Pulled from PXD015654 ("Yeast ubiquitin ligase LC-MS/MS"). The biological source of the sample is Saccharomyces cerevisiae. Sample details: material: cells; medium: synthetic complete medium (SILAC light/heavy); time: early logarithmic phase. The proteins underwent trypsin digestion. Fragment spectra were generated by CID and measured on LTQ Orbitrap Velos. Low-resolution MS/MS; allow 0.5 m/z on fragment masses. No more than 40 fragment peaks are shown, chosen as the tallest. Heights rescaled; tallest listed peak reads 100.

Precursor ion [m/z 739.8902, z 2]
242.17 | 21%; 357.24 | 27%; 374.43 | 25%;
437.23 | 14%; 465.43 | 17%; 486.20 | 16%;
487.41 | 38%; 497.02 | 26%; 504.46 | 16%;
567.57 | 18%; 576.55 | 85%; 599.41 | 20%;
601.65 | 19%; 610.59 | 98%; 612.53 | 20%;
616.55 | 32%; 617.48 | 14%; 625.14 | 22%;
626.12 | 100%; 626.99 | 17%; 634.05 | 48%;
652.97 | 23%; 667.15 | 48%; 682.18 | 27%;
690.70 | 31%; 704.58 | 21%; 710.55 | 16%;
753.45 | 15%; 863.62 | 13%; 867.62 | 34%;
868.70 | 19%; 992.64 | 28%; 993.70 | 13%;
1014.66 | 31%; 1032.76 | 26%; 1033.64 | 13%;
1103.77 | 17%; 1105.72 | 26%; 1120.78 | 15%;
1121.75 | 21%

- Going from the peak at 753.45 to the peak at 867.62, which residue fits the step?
  The difference is 114.17, which corresponds to asparagine (N), residue mass 114.04.

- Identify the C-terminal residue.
  The residue is lysine (K).

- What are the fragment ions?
  374.43 y(3) +NIK | 487.41 y(4) +I | 616.55 y(5) +E | 753.45 y(6) +H | 867.62 y(7) +N | 1014.66 y(8) +F | 576.55 y(9)++ +H | 634.05 y(10)++ +D | 690.70 y(11)++ +L | 465.43 b(4) | 612.53 b(5) +F | 863.62 b(7) +NH | 992.64 b(8) +E | 497.02 b(8)++ | 1105.72 b(9) +I | 610.59 b(10)++ +N | 667.15 b(11)++ +I | 599.41 y(5)-NH3 | 567.57 y(9)-H2O++ | 625.14 y(10)-H2O++ | 617.48 y(5) isotope | 868.70 y(7) isotope | 993.70 b(8) isotope

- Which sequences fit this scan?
  * VLDHFNHEINIK - 99%

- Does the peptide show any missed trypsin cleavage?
  None were missed.

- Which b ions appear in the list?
  b4, b5, b7, b8, b9, b10 and b11.